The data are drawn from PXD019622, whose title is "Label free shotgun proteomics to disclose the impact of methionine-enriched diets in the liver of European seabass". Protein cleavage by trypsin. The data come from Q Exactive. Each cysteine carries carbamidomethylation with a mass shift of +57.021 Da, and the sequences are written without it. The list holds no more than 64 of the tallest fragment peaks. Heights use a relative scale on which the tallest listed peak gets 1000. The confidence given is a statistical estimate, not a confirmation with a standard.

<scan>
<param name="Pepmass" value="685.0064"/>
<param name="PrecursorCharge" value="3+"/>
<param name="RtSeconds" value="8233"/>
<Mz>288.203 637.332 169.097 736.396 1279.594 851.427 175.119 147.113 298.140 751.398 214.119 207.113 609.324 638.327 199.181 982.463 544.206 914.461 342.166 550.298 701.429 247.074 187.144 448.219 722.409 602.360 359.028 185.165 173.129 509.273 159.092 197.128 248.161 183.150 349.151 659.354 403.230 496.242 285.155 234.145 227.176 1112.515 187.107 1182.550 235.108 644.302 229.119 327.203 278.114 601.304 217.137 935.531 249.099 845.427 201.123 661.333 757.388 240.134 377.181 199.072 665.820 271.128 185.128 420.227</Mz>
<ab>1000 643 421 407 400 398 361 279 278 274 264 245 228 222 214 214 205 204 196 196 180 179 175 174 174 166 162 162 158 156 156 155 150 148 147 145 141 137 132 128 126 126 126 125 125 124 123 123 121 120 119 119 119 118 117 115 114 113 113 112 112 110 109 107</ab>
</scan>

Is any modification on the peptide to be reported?
None to report.

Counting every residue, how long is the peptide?
The peptide has 19 residues.

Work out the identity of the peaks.
175.119,y1+ +R
288.203,y2+ +L
403.230,y3+ +D
550.298,y4+ +F
637.332,y5+ +S
736.396,y6+ +V
851.427,y7+ +D
982.463,y8+ +M
1182.550,y10+ +AE
1279.594,y11+ +P
214.119,b3+ +GGV
285.155,b4+ +A
448.219,b5+ +Y
661.333,b7+ +NV
644.302,b7-NH3+
757.388,b8-NH3+
420.227,a5+
298.140,internal PAE
327.203,internal NVI
349.151,internal AYN
377.181,internal YNV
544.206,internal PAEMD

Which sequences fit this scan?
1. GGVAYNVIPAEMDVSFDLR	firm, 99%

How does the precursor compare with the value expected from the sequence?
m/z (calc) = 685.0068; error = -0.6 ppm.

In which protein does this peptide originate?
N-acyl-aliphatic-L-amino acid amidohydrolase (LOC127372257, A0A8C4HKW9), residues 319 to 337.

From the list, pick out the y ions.
y1, y2, y3, y4, y5, y6, y7, y8, y10 and y11.

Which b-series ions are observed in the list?
b3, b4, b5 and b7.